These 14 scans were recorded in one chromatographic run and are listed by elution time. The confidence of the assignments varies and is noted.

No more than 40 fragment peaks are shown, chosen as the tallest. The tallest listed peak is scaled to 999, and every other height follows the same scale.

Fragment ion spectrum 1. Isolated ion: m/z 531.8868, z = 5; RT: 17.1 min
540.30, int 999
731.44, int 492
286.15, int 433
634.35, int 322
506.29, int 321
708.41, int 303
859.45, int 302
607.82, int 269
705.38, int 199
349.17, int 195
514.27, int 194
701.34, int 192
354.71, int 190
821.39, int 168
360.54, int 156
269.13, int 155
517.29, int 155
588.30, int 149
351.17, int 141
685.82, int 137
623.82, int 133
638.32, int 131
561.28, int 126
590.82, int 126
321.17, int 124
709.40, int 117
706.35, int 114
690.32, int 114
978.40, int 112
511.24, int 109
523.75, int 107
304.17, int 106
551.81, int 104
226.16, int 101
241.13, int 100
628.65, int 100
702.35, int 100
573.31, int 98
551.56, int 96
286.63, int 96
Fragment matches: y4 = 506.29, y6 = 731.44, y10(2+) = 540.30, y10(3+) = 360.54, y11(2+) = 590.82, y12(2+) = 634.35, b3 = 286.15, b13(2+) = 561.28, b15(2+) = 638.32, b3-17 = 269.13, internal-PGGH = 349.17
Suggested sequence: GGK(carb)MPGGPKPGGGPGLSTPGGHPKPPHR
Certainty: speculative
Not ruled out: (carb)-GGKMPGGPKPGGGPGLSTPGGHPKPPHR (speculative)
The peaks do not settle the modification site.
Measured neutral mass: 2654.398 Da

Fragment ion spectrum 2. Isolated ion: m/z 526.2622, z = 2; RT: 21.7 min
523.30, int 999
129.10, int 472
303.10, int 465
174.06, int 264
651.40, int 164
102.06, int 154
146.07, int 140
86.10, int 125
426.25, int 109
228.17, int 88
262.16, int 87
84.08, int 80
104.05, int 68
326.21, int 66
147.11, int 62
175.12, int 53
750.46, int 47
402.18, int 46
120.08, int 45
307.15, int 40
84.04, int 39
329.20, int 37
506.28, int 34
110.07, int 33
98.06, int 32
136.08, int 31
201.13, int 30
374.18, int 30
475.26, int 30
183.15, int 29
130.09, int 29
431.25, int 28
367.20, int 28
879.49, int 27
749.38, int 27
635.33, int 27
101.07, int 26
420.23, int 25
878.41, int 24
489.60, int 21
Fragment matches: y1 = 147.11, y2 = 307.15, y5 = 635.33, y1-18 = 129.10, y1-17 = 130.09, imm Q-17 = 84.04, imm K-17 = 84.08, imm L/I = 86.10, imm Q = 101.07
Suggested sequence: KC(cam)QSLQC(cam)K
Certainty: tentative
Not ruled out: none found
Measured neutral mass: 1050.510 Da

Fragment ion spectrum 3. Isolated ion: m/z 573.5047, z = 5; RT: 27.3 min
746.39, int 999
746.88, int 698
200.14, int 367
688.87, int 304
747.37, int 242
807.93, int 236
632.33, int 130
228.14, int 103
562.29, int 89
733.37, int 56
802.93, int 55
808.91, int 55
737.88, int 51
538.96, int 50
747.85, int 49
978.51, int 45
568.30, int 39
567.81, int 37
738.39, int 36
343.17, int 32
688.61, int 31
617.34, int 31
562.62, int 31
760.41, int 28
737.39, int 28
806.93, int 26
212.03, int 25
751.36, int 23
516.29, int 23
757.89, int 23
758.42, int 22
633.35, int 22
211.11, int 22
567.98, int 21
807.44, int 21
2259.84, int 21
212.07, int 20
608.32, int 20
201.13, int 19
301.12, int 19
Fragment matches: y5 = 617.34, b4 = 562.29, b8(2+) = 516.29, b10(2+) = 633.35, b12(2+) = 747.37, b16(2+) = 978.51, b12-18(2+) = 738.39
Suggested sequence: YRIEIKPMHPNNSHHTMASLDELK as its M+2 isotope
Certainty: speculative
Not ruled out: none found
Measured neutral mass: 2862.487 Da (M+2 peak)

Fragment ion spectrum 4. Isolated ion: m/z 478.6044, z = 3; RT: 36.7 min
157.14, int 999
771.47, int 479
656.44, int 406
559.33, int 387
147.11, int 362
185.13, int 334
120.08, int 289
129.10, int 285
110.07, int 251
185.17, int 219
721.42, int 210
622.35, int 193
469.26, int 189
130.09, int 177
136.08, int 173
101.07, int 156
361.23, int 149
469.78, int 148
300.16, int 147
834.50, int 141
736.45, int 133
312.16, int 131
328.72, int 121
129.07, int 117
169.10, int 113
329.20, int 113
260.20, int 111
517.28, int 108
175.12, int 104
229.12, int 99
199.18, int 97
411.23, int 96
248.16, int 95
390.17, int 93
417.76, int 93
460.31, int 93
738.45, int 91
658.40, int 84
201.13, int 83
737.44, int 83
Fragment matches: y1 = 147.11, y2 = 248.16, y8(2+) = 517.28, y1-18 = 129.10, y1-17 = 130.09, a2 = 185.17, imm Q = 101.07, imm H = 110.07, imm F = 120.08, imm Y = 136.08
Suggested sequence: IVTSPYQIHFTK
Certainty: tentative
Not ruled out: none found
Measured neutral mass: 1432.791 Da

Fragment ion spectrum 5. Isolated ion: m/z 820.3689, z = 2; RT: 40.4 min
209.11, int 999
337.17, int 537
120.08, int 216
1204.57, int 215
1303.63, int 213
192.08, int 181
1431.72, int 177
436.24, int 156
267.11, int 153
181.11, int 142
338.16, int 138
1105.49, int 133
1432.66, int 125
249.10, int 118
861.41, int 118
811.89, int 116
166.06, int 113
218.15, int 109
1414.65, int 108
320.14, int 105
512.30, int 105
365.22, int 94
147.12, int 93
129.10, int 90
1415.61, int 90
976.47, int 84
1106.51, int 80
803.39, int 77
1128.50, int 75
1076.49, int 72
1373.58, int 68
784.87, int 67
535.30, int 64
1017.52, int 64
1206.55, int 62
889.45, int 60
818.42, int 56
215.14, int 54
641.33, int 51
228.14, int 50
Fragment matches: no assignments
Suggested sequence: unassigned
Measured neutral mass: 1638.723 Da

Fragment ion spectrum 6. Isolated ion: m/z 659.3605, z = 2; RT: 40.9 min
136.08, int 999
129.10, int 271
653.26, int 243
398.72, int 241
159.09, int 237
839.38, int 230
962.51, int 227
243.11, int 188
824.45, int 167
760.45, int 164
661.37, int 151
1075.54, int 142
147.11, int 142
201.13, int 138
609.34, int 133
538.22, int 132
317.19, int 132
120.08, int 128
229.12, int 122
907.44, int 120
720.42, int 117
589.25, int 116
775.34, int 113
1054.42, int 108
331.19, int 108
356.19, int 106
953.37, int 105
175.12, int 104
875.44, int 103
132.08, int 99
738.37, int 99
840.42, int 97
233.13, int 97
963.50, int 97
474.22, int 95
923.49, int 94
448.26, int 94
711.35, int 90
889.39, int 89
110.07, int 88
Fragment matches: y1 = 175.12, y8 = 962.51, b3 = 243.11, b4 = 356.19
Suggested sequence: AGNINQSLMTLR
Certainty: tentative
Not ruled out: none found
Measured neutral mass: 1316.706 Da

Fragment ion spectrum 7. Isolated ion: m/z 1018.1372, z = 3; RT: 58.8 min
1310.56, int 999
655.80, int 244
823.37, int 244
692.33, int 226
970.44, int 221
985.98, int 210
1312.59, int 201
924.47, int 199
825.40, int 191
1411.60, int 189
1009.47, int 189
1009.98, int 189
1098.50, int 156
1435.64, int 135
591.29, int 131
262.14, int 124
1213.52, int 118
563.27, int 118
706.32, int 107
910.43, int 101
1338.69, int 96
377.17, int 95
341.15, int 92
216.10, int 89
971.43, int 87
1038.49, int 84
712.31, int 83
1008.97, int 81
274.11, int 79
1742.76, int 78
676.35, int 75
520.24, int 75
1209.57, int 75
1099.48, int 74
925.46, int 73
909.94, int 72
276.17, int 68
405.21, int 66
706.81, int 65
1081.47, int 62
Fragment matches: y2 = 276.17, y3 = 405.21, y4 = 520.24, y5 = 591.29, y6 = 692.33, y7 = 823.37, y8 = 970.44, y9 = 1098.50, y10 = 1213.52, y11 = 1310.56, y11(2+) = 655.80, y12 = 1411.60, y12(2+) = 706.32, b2 = 216.10, b6 = 712.31, b7 = 825.40, b8 = 924.47, y9-17 = 1081.47, internal-PDQ = 341.15
Suggested sequence: SQEMVHLVNK(carb)ESSETPDQFMTADETR
Certainty: good
Not ruled out: none found
Modifications: carbamylation on K10
Molecular formula: C125H198N36O49S2
Precursor error: +11.4 ppm
Measured neutral mass: 3051.390 Da

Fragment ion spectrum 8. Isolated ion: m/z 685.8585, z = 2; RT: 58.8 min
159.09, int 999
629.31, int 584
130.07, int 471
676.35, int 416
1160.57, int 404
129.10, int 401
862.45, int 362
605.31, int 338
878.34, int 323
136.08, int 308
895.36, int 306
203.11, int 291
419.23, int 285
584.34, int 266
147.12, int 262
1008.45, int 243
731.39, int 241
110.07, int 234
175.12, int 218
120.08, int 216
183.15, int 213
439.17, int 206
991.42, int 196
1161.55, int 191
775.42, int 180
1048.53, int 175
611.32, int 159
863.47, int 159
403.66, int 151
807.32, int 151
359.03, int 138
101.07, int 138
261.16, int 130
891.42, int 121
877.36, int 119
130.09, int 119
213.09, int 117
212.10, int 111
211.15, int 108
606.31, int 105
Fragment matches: y1 = 175.12, y8 = 891.42, y11 = 1160.57, y12(2+) = 629.31, b2 = 211.15, a2 = 183.15, imm W = 159.09
Suggested sequence: LPPTAGWGMGIDR
Certainty: tentative
Not ruled out: none found
Measured neutral mass: 1369.702 Da

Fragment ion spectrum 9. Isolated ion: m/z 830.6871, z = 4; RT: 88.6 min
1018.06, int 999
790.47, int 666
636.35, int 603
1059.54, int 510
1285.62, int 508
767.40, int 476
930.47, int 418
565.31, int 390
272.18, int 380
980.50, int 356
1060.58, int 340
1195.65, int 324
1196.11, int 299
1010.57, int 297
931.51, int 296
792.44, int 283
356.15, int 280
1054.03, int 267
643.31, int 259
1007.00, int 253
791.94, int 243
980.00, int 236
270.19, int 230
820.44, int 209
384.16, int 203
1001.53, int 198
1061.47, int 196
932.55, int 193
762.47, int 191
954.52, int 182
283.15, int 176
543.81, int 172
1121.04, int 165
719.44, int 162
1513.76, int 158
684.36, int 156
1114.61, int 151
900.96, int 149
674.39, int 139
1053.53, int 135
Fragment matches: y4 = 565.31, y5 = 636.35, y6 = 767.40, y7 = 930.47, y10 = 1285.62, y10(2+) = 643.31, b2 = 270.19, b7 = 719.44, b8 = 790.47, b11(2+) = 543.81, b19(2+) = 1018.06, b22(2+) = 1195.65, b5-18(2+) = 272.18, a8 = 762.47, internal-PEE = 356.15
Suggested sequence: LRPPPSAAPQAILC(cam)HPSLQPEEYMAYVQR
Certainty: good
Not ruled out: none found
Modifications: carbamidomethylation on C14
Molecular formula: C148H231N41O42S2
Precursor error: +16.6 ppm
Measured neutral mass: 3318.719 Da
Specificity: one end was not made by the enzyme

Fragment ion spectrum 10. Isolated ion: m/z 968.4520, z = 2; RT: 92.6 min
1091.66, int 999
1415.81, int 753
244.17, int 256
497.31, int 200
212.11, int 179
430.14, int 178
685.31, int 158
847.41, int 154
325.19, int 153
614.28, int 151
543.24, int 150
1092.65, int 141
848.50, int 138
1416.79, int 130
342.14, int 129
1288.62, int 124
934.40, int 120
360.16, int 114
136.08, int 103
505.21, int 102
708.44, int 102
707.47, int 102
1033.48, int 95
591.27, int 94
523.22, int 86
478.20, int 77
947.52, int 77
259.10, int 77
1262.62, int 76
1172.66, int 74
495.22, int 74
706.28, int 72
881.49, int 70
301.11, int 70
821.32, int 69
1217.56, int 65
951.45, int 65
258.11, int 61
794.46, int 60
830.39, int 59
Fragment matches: y2 = 244.17, imm Y = 136.08
Suggested sequence: TPDYDSFTLDSYTWPK
Certainty: tentative
Not ruled out: YAGEEGMIEDM(ox)KLMFR (speculative)
More than one sequence is compatible with the scan.
Measured neutral mass: 1934.889 Da

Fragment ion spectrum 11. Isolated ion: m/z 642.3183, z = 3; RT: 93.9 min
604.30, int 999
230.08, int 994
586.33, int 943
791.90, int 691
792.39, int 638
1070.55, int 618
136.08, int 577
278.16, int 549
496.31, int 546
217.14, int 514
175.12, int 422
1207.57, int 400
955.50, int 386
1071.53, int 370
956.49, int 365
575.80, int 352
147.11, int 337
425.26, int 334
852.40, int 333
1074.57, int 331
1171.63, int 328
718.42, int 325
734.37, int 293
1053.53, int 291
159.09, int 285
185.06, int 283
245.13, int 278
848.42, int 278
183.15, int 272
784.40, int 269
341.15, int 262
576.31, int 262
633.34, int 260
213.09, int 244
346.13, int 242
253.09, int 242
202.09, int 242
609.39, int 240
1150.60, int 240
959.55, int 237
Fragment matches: y1 = 175.12, y6 = 784.40, y8 = 956.49, y9 = 1053.53, y10 = 1150.60, y10(2+) = 575.80, b3 = 346.13, y5-17 = 604.30, imm Y = 136.08
Suggested sequence: DTEVVC(cam)APPTAYIDFAR
Certainty: good
Not ruled out: none found
Modifications: carbamidomethylation on C6
Molecular formula: C85H129N21O28S
Precursor error: +15.3 ppm
Measured neutral mass: 1923.933 Da
Specificity: one end was not made by the enzyme

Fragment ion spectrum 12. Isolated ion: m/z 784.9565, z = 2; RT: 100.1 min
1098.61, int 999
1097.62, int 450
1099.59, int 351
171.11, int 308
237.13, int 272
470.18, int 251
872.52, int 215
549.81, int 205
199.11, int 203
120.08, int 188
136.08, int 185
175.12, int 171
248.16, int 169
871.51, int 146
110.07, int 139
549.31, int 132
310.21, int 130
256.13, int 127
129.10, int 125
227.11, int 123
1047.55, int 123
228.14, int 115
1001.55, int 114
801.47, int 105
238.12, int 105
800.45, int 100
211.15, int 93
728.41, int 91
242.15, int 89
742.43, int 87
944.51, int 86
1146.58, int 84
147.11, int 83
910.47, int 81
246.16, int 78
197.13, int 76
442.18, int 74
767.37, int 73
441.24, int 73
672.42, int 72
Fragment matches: y1 = 147.11, y2 = 248.16, y7 = 910.47, y8 = 1047.55, y9 = 1146.58, y12(2+) = 728.41, b2 = 211.15, b3 = 310.21, y1-18 = 129.10, imm H = 110.07, imm F = 120.08
Suggested sequence: LPVLVHTFWIDTK
Certainty: good
Not ruled out: none found
Modifications: none
Molecular formula: C77H117N17O18
Precursor error: +14.1 ppm
Measured neutral mass: 1567.898 Da
Specificity: one end was not made by the enzyme

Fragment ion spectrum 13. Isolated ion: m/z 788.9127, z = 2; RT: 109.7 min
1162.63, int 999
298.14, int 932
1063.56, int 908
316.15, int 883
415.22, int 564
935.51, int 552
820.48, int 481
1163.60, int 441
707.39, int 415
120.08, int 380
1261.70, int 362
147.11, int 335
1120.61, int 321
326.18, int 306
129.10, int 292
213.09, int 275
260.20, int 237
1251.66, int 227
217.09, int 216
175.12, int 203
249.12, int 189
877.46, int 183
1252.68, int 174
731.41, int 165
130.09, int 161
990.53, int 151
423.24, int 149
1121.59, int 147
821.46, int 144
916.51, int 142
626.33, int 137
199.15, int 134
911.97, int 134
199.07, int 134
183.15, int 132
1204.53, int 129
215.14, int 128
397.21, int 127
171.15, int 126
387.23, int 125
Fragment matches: y1 = 147.11, y2 = 260.20, y7 = 916.51, y8 = 1063.56, y9 = 1120.61, y10 = 1251.66, y10(2+) = 626.33, y12(2+) = 731.41, b2 = 213.09, b3 = 326.18, b10 = 1204.53, y1-18 = 129.10, y1-17 = 130.09, imm F = 120.08
Suggested sequence: DPIMGFHQMFLLK
Certainty: firm
Not ruled out: none found
Modifications: none
Molecular formula: C74H113N17O17S2
Precursor error: +10.6 ppm
Measured neutral mass: 1575.811 Da
Specificity: one end was not made by the enzyme

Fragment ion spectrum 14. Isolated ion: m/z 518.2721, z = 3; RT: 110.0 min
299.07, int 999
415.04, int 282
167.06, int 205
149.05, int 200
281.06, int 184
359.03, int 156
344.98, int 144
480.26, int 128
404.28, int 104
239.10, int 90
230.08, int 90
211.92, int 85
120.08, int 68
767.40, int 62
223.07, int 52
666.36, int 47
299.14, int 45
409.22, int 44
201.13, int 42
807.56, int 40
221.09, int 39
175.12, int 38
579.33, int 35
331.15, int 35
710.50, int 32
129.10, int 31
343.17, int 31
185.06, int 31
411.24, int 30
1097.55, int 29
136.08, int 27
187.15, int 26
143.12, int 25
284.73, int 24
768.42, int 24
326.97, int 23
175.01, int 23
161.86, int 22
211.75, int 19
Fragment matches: y1 = 175.12, y3 = 409.22, y4 = 480.26, y5 = 579.33, y6 = 666.36, y7 = 767.40, y10 = 1097.55, b2 = 230.08, b3 = 343.17, imm F = 120.08
Suggested sequence: DNIIC(cam)GITSVAFSR
Certainty: good
Not ruled out: none found
Modifications: carbamidomethylation on C5
Molecular formula: C66H109N19O22S
Precursor error: +14.8 ppm
Measured neutral mass: 1551.794 Da
Specificity: one end was not made by the enzyme

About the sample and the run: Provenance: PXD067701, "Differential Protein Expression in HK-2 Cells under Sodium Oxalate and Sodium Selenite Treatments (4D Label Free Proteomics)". Sample origin: Homo sapiens. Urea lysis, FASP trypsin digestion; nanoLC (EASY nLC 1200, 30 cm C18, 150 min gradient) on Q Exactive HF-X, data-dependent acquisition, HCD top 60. Sample conditions: strain: HK-2; material: cells. The sample was digested using trypsin. Fragmented using HCD.